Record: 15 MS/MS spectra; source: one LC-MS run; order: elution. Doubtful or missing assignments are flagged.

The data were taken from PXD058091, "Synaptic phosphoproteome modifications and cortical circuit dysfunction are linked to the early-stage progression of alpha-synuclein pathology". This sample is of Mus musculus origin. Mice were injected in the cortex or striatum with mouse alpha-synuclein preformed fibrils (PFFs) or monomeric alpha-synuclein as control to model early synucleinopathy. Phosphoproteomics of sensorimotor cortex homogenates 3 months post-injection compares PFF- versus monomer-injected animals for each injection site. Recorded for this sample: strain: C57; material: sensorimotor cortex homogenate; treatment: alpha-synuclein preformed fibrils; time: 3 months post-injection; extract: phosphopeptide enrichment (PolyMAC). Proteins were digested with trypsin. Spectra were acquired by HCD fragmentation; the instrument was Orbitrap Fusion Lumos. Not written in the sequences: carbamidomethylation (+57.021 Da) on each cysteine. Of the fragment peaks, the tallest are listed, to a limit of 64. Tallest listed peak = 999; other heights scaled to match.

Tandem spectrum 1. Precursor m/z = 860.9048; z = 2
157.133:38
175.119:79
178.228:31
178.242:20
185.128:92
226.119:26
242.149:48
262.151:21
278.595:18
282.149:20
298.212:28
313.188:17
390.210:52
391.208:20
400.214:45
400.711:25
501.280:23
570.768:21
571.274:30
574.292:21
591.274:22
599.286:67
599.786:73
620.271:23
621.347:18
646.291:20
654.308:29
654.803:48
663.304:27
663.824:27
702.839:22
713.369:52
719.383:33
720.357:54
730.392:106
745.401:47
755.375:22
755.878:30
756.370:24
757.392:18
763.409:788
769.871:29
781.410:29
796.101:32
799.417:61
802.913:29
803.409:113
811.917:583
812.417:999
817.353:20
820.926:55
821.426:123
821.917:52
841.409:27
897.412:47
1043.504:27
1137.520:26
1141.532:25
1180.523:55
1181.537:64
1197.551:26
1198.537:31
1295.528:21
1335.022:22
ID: LAIQGPEDS[Phospho]PSRQSR
Chance of being right: 99%
Calculated monoisotopic mass: 1719.7941 Da
Precursor error: +0.5 ppm
Species: Mus musculus
Peak assignments:
175.119 y1
262.151 y2
390.210 y3
730.392 y6
1295.528 y11
185.128 b2
298.212 b3
713.369 y6-NH3
799.417 y7-H3PO4
400.214 y7-H3PO4++
570.768 y10-H3PO4++
1197.551 y11-H3PO4
599.286 y11-H3PO4++
663.304 y12-H3PO4++
755.375 y14-H3PO4++
157.133 a2
811.917 parent-H3PO4++
313.188 AIQ internal
599.786 y11-H3PO4++ 13C
755.878 y14-H3PO4++ 13C
812.417 parent-H3PO4++ 13C

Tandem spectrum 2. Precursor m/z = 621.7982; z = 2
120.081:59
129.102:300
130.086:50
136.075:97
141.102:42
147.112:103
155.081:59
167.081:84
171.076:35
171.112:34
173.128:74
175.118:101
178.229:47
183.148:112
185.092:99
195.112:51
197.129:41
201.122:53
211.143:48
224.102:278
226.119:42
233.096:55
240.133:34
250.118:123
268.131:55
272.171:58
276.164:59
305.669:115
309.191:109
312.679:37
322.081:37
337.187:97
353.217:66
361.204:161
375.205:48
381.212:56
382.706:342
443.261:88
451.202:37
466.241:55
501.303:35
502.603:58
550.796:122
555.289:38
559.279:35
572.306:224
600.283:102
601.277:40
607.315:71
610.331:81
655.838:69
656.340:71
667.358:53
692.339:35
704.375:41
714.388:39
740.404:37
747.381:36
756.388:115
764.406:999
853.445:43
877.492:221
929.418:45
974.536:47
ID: ST[Phospho]PLPGPPGSPR
Chance of being right: 65%
Lower-ranked matches: S[Phospho]TPLPGPPGSPR 30%
Species: Mus musculus
Peak assignments under the best match:
175.118 y1
272.171 y2
610.331 y6
305.669 y6++
667.358 y7
764.406 y8
382.706 y8++
877.492 y9
974.536 y10
747.381 y8-NH3
171.076 b2-H3PO4
268.131 b3-H3PO4
381.212 b4-H3PO4

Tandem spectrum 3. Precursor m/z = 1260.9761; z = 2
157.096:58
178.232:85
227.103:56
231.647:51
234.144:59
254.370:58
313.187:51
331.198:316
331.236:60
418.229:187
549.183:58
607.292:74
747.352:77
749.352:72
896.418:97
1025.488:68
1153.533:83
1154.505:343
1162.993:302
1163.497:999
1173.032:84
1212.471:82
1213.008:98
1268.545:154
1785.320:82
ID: RTEGYAAFQEDS[Phospho]S[Phospho]GDEAESPSK
Chance of being right: 90%
Calculated monoisotopic mass: 2519.9367 Da
Precursor error: +0.4 ppm
Species: Mus musculus
Peak assignments:
234.144 y2
331.198 y3
418.229 y4
747.352 y7
607.292 b5
749.352 b7
896.418 b8
1153.533 b10
1268.545 b11
313.187 y3-H2O

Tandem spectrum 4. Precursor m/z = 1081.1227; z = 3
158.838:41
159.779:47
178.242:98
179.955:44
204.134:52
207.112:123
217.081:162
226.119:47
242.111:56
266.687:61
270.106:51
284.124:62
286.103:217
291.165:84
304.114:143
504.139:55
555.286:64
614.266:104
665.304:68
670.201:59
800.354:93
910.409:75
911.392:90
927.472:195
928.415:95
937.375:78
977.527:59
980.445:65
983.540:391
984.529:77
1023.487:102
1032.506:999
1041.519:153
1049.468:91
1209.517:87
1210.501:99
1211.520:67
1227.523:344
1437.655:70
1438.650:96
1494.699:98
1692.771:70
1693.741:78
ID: TDSFSNTASS[Phospho]PDATSPTGPLPSDQHQEDSGK
Chance of being right: 35%
Lower-ranked matches: TDSFSNTASSPDATS[Phospho]PTGPLPSDQHQEDSGK 25%; TDSFSNTAS[Phospho]SPDATSPTGPLPSDQHQEDSGK 10%; TDSFSNT[Phospho]ASSPDATSPTGPLPSDQHQEDSGK 10%
Peak assignments under the best match:
204.134 y2
291.165 y3
800.354 y7
928.415 y8
1227.523 y11
614.266 y11++
1437.655 y13
1494.699 y14
1692.771 y16
1209.517 y23++
217.081 b2
304.114 b3
911.392 b9
910.409 y8-H2O
1210.501 y11-NH3
286.103 b3-H2O
284.124 PDA internal
1438.650 y13 13C

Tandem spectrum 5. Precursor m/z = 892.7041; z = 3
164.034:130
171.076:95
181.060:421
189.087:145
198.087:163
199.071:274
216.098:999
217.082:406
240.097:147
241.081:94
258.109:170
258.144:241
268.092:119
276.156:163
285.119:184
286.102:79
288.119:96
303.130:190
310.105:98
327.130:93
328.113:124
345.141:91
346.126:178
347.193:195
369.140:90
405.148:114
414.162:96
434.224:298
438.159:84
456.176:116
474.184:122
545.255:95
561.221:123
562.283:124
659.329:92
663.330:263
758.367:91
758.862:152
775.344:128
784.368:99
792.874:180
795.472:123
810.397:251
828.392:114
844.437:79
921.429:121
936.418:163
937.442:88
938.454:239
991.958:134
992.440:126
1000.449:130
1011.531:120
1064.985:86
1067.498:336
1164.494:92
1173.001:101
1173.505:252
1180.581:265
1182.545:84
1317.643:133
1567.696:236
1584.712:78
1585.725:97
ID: SQSEEQSEASS[Phospho]EHLEQFTQSAEK
Chance of being right: 50%
Lower-ranked matches: SQSEEQSEAS[Phospho]SEHLEQFTQSAEK 30%; SQSEEQS[Phospho]EASSEHLEQFTQSAEK 20%
Species: Mus musculus
Peak assignments under the best match:
276.156 y2
347.193 y3
434.224 y4
562.283 y5
663.330 y6
810.397 y7
938.454 y8
1067.498 y9
1180.581 y10
1317.643 y11
659.329 y11++
216.098 b2
303.130 b3
561.221 b5
258.144 y2-H2O
545.255 y5-NH3
921.429 y8-NH3
198.087 b2-H2O
199.071 b2-NH3
285.119 b3-H2O
286.102 b3-NH3
414.162 b4-H2O
189.087 SE-CO internal
217.082 SE internal
240.097 EQ-H2O internal
258.109 EQ internal
288.119 SEA internal
327.130 QSE-H2O internal
328.113 SEE-H2O internal
345.141 QSE internal
346.126 SEE internal
474.184 QSEE internal

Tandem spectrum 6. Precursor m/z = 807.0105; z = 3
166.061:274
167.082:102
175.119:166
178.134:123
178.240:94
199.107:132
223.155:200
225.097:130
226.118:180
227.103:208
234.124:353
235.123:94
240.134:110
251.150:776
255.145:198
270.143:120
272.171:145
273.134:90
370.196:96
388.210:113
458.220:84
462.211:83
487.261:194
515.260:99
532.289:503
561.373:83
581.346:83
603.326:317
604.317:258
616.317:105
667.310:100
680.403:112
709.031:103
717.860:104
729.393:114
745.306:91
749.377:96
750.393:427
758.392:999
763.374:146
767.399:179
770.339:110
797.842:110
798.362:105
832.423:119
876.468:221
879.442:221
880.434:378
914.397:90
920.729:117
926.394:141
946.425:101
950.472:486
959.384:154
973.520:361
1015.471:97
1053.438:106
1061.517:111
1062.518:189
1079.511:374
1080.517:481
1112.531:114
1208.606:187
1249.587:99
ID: M[Oxidation]RGQDS[Phospho]GPLSS[Phospho]PGPFLASEGPR
Chance of being right: 45%
Lower-ranked matches: M[Oxidation]RGQDSGPLS[Phospho]S[Phospho]PGPFLASEGPR 30%; M[Oxidation]RGQDS[Phospho]GPLS[Phospho]SPGPFLASEGPR 15%
Species: Mus musculus
Peak assignments under the best match:
175.119 y1
272.171 y2
273.134 y5++
616.317 y6
729.393 y7
876.468 y8
973.520 y9
487.261 y9++
255.145 y2-NH3

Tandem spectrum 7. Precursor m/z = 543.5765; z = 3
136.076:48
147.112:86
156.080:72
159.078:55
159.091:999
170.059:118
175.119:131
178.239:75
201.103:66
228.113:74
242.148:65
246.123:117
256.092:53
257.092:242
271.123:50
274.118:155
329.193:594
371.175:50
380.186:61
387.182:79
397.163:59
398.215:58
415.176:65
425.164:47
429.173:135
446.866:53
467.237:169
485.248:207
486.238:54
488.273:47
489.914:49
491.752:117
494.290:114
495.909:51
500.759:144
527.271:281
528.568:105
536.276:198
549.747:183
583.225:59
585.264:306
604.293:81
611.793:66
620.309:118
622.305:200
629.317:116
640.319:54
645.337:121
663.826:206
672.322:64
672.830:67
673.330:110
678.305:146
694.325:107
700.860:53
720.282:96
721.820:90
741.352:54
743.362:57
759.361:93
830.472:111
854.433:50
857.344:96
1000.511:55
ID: WSWAGALHHSS[Phospho]PGR
Chance of being right: 95%
Calculated monoisotopic mass: 1627.7045 Da
Precursor error: +1.9 ppm
Species: Mus musculus
Peak assignments:
175.119 y1
329.193 y3
583.225 y5
720.282 y6
857.344 y7
429.173 y7++
549.747 y10++
585.264 y11++
678.305 y12++
721.820 y13++
274.118 b2
398.215 y4-H3PO4
485.248 y5-H3PO4
622.305 y6-H3PO4
759.361 y7-H3PO4
380.186 y7-H3PO4++
1000.511 y10-H3PO4
500.759 y10-H3PO4++
536.276 y11-H3PO4++
629.317 y12-H3PO4++
672.830 y13-H3PO4++
246.123 a2
242.148 GAL internal
159.091 imm. W
673.330 y13-H3PO4++ 13C

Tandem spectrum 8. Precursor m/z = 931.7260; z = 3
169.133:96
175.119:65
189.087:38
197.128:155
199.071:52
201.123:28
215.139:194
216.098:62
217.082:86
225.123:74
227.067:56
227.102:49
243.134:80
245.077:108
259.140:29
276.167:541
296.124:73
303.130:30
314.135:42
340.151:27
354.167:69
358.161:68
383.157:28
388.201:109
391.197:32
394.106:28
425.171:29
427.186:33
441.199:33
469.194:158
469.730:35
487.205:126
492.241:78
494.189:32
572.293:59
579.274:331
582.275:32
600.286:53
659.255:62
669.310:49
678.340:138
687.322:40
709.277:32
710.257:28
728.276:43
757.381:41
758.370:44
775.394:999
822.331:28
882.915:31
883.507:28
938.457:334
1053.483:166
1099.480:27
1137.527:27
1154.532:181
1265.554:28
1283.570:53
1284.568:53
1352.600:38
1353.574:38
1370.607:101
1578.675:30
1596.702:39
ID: EIEDLSQSQS[Phospho]PESETDYPVSTDTR
Chance of being right: 80%
Lower-ranked matches: EIEDLSQS[Phospho]QSPESETDYPVSTDTR 20%
Species: Mus musculus
Peak assignments under the best match:
175.119 y1
276.167 y2
391.197 y3
492.241 y4
579.274 y5
678.340 y6
775.394 y7
388.201 y7++
938.457 y8
469.730 y8++
1053.483 y9
1154.532 y10
1283.570 y11
1370.607 y12
1596.702 y14
243.134 b2
487.205 b4
600.286 b5
687.322 b6
259.140 y2-NH3
757.381 y7-H2O
758.370 y7-NH3
1265.554 y11-H2O
1352.600 y12-H2O
1353.574 y12-NH3
225.123 b2-H2O
354.167 b3-H2O
469.194 b4-H2O
582.275 b5-H2O
669.310 b6-H2O
215.139 a2
572.293 a5
169.133 PV-CO internal
189.087 ST internal
197.128 PV internal
199.071 ES-H2O internal
201.123 LS internal
216.098 SQ internal
217.082 ES internal
227.067 ED-H2O internal
227.102 PE internal
245.077 ED internal
296.124 PES-H2O internal
303.130 SQS internal
314.135 PES internal
340.151 IED-H2O internal
358.161 IED internal
659.255 PESETD internal
1284.568 y11 13C

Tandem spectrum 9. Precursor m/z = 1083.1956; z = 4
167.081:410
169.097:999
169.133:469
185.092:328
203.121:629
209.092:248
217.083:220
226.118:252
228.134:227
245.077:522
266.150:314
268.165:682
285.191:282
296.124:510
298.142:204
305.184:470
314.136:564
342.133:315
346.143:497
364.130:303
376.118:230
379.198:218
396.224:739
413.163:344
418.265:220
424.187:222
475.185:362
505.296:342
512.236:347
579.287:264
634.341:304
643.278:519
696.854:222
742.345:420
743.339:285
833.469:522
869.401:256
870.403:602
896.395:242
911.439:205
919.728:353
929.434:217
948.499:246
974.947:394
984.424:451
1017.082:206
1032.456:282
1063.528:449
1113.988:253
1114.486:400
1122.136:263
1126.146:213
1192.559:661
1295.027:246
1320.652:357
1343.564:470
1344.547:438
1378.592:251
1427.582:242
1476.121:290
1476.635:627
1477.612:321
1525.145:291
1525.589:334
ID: VMDEPAVQPSEPVS[Phospho]PSCDYDTET[Phospho]DEAKEDDAKESLSAK
Chance of being right: 40%
Lower-ranked matches: VMDEPAVQPSEPVS[Phospho]PSCDYDT[Phospho]ETDEAKEDDAKESLSAK 40%; VMDEPAVQPS[Phospho]EPVSPSCDYDTET[Phospho]DEAKEDDAKESLSAK 5%; VMDEPAVQPS[Phospho]EPVSPSCDYDT[Phospho]ETDEAKEDDAKESLSAK 5%
Species: Mus musculus
Peak assignments under the best match:
305.184 y3
418.265 y4
505.296 y5
634.341 y6
833.469 y8
948.499 y9
1063.528 y10
1192.559 y11
1320.652 y12
1525.589 y26++
346.143 b3
475.185 b4
643.278 b6
742.345 b7
870.403 b8
974.947 y18-H3PO4++
1032.456 y19-H3PO4++
1113.988 y20-H3PO4++
1295.027 y23-H3PO4++
1343.564 y24-H3PO4++
1525.145 y27-H3PO4++
203.121 a2
268.165 PAV internal
296.124 PSE-H2O internal
298.142 EPA internal
314.136 PSE internal
376.118 MDE internal
396.224 PAVQ internal
413.163 DEPA internal
1114.486 y20-H3PO4++ 13C

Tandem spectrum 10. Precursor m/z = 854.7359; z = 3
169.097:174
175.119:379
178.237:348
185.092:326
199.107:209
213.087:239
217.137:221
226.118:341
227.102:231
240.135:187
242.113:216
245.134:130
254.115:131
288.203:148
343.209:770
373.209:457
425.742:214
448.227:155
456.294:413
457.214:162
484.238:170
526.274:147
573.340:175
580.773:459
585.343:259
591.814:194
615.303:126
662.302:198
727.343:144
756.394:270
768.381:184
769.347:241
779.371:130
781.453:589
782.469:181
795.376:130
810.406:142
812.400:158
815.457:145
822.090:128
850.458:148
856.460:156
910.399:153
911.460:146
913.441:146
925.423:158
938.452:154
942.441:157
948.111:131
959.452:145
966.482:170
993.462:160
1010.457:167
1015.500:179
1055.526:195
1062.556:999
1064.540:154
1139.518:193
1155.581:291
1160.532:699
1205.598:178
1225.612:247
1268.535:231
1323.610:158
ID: [Acetyl]-AAGPQSSGAAVSAAAYPDS[Phospho]PVELPAR
Chance of being right: 90%
Calculated monoisotopic mass: 2561.1799 Da
Precursor error: +2.3 ppm
Species: Mus musculus
Peak assignments:
175.119 y1
343.209 y3
456.294 y4
585.343 y5
781.453 y7
1160.532 y10
580.773 y10++
1323.610 y11
662.302 y11++
185.092 b2
242.113 b3
769.347 b9
425.742 y8-H3PO4++
1062.556 y10-H3PO4
1225.612 y11-H3PO4
169.097 PA internal
213.087 PD internal
226.118 PQ internal

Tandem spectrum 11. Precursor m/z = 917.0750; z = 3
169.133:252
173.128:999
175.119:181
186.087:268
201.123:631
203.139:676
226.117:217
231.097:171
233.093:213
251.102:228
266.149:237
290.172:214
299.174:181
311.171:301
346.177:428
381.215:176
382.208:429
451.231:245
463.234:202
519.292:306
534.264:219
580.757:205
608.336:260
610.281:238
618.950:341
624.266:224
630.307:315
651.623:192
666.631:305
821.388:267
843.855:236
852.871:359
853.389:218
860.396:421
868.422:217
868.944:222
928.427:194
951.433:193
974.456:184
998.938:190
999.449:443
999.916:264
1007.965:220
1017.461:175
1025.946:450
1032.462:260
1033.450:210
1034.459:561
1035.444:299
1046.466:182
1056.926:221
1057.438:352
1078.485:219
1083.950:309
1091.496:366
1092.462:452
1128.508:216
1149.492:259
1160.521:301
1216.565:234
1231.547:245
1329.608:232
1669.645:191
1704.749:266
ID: KDKEETEGNESSEATS[Phospho]PVNAIYSLA
Chance of being right: 75%
Lower-ranked matches: KDKEETEGNESSEAT[Phospho]SPVNAIYSLA 10%
Species: Mus musculus
Peak assignments under the best match:
203.139 y2
290.172 y3
630.307 b5
860.396 b7
1160.521 b10
580.757 b10++
624.266 b11++
999.916 b18++
1056.926 b19++
1092.462 b20++
226.117 b2-H2O
1704.749 b16-H3PO4
852.871 b16-H3PO4++
1007.965 b19-H3PO4++
1083.950 b20-NH3++
311.171 PVN internal
382.208 PVNA internal

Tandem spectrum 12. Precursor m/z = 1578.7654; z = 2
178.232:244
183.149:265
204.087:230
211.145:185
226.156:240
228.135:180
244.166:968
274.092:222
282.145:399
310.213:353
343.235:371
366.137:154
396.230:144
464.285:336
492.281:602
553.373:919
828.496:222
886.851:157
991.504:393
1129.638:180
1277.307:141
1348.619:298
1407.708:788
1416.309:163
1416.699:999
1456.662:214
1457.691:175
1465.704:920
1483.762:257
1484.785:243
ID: VQPPSPLPSSIDSNSS[Phospho]PEEATQFQPIVPK
Chance of being right: 35%
Lower-ranked matches: VQPPS[Phospho]PLPSSIDSNSSPEEATQFQPIVPK 25%; VQPPSPLPSSIDSNSSPEEAT[Phospho]QFQPIVPK 10%; VQPPSPLPSSIDSNS[Phospho]SPEEATQFQPIVPK 10%
Peak assignments under the best match:
244.166 y2
343.235 y3
553.373 y5
828.496 y7
1483.762 y13
1416.699 y26++
228.135 b2
226.156 y2-H2O
1456.662 y27-NH3++
282.145 PPS internal
310.213 PIV internal
492.281 PPSPL internal

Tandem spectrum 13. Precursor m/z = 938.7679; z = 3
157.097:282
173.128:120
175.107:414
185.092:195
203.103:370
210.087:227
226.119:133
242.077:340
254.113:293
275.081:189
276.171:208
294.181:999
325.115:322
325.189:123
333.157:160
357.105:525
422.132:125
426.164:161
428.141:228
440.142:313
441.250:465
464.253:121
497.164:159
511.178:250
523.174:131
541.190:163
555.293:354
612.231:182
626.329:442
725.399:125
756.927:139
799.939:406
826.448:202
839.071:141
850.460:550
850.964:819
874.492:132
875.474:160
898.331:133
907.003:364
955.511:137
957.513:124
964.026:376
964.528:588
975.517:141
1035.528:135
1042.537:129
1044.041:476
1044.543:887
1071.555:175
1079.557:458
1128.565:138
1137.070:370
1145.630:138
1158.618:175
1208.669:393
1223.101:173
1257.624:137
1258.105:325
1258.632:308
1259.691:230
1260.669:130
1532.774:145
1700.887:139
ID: TTS[Phospho]GDDACNLTSFRPATLTVANFFK
Chance of being right: 90%
Calculated monoisotopic mass: 2813.2732 Da
Precursor error: +3.1 ppm
Species: Mus musculus
Peak assignments:
294.181 y2
441.250 y3
555.293 y4
626.329 y5
725.399 y6
826.448 y7
1208.669 y11
799.939 y14++
850.460 y15++
907.003 y16++
964.026 y17++
1044.041 y18++
1079.557 y19++
1137.070 y20++
1223.101 y22++
203.103 b2
276.171 y2-H2O
955.511 y17-NH3++
1035.528 y18-NH3++
1128.565 y20-NH3++
185.092 b2-H2O
175.107 a2
275.081 CN internal
333.157 ANF internal
850.964 y15++ 13C
964.528 y17++ 13C
1044.543 y18++ 13C

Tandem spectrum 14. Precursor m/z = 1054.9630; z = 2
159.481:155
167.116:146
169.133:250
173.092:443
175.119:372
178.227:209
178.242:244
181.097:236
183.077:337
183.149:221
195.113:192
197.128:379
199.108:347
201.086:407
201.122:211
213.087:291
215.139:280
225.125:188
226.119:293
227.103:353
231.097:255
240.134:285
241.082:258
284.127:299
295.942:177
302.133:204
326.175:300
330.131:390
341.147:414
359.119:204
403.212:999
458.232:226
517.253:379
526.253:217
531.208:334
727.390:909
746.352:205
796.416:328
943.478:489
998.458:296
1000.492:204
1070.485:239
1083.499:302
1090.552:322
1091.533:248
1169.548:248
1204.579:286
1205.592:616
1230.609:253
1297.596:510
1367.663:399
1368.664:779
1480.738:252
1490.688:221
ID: ATENDIYNFFS[Phospho]PLNPMR
Chance of being right: 99%
Calculated monoisotopic mass: 2107.9074 Da
Precursor error: +1.9 ppm
Species: Mus musculus
Peak assignments:
175.119 y1
403.212 y3
517.253 y4
727.390 y6
173.092 b2
302.133 b3
531.208 b5
796.416 y7-H3PO4
943.478 y8-H3PO4
1090.552 y9-H3PO4
1204.579 y10-H3PO4
1367.663 y11-H3PO4
1480.738 y12-H3PO4
284.127 b3-H2O
359.119 END internal

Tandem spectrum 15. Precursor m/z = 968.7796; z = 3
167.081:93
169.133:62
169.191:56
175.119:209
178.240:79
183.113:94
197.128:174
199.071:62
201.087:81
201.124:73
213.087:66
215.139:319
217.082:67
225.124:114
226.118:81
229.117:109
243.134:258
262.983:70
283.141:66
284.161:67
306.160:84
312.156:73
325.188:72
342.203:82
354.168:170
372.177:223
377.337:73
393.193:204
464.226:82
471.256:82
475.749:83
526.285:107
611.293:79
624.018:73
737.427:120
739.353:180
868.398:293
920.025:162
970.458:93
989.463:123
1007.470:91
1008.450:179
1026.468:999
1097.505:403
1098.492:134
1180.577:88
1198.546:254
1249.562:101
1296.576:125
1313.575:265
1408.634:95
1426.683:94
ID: EIEVDSS[Phospho]PSVLEILDTAGTEQFASMR
Chance of being right: 65%
Lower-ranked matches: EIEVDS[Phospho]SPSVLEILDTAGTEQFASMR 20%; EIEVDSSPS[Phospho]VLEILDTAGTEQFASMR 15%
Peak assignments under the best match:
175.119 y1
306.160 y2
393.193 y3
464.226 y4
611.293 y5
739.353 y6
868.398 y7
1026.468 y9
1097.505 y10
1198.546 y11
1313.575 y12
1426.683 y13
243.134 b2
372.177 b3
1008.450 y9-H2O
1408.634 y13-H2O
225.124 b2-H2O
354.168 b3-H2O
215.139 a2
199.071 DT-H2O internal
201.124 EV-CO internal
217.082 DT internal
229.117 EV internal
284.161 PSV internal
342.203 IEV internal
526.285 PSVLE internal